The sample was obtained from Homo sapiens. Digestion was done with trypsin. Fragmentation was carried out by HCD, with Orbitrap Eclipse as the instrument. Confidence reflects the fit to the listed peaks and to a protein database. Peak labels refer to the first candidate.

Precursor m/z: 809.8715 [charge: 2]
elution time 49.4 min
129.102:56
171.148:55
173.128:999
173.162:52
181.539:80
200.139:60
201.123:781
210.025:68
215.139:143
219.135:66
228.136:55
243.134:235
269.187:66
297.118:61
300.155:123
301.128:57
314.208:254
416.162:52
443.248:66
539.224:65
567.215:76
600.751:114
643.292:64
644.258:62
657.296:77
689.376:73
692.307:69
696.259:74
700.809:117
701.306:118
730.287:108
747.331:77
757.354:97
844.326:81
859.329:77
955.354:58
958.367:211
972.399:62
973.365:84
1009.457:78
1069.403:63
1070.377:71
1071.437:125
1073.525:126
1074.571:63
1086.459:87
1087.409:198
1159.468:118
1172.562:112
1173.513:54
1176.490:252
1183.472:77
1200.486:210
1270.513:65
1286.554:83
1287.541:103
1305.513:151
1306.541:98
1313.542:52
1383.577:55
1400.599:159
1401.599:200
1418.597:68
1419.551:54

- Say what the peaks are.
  {"a2": 173.128, "b2": 201.123, "b3": 314.208, "y10": 1176.490, "internal LE": 243.134, "y12-NH3": 1401.599, "b12": 1400.599, "y11": 1305.513, "internal LE-CO": 215.139, "internal LEG": 300.155, "y10-NH3": 1159.468, "y12-NH3²⁺": 701.306, "b12²⁺": 700.809, "y11-H2O": 1287.541, "b13²⁺": 757.354, "b11": 1286.554, "b9": 1009.457, "y6": 747.331, "b12-NH3²⁺": 692.307, "y12": 1418.597, "b4": 443.248, "y2": 219.135, "y11-H2O²⁺": 644.258, "internal NL-CO": 200.139, "internal HY": 301.128, "b12-NH3": 1383.577, "internal NL": 228.136}

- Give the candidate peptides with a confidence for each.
  SLLEGQEDHYNNLS
Probability correct: 0.99
Other contenders: none in contention

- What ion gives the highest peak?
  That peak, m/z 173.128, is a2: the first 2 residues (SL), charge 1+, minus CO.